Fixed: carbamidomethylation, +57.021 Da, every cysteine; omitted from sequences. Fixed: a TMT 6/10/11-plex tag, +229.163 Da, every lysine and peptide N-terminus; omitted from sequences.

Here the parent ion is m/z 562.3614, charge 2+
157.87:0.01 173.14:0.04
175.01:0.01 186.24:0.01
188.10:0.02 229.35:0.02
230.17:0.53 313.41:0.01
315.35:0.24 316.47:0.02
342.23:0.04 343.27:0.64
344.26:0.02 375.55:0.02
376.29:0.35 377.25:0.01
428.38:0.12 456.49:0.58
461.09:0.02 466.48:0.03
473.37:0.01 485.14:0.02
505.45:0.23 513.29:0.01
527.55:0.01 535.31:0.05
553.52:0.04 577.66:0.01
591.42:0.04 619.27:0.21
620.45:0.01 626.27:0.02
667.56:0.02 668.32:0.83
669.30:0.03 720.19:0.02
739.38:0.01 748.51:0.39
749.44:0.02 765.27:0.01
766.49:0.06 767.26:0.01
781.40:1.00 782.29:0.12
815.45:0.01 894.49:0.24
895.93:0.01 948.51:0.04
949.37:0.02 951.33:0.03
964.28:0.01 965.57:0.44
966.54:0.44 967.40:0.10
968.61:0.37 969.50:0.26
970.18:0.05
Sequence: LLGVHSLR
Confidence: fair, 80%
Measured neutral mass: 1122.708 Da
Labelled peaks: 668.32 -> y6, 781.40 -> y7, 343.27 -> b1, 456.49 -> b2, 315.35 -> a1, 428.38 -> a2, 553.52 -> prec-H2O++, 669.30 -> y6 isotope, 782.29 -> y7 isotope

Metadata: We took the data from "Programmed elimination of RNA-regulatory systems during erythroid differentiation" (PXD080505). The study's record names Homo sapiens and Mus musculus. Sample details: material: sorted blood reticulocytes; method: TMT multiplexed, SPS-MS3 with FAIMS; fraction: BPRP fraction 02. Enzyme: trypsin. Method used for fragmentation: CID. Fragment m/z values are accurate only to about 0.5.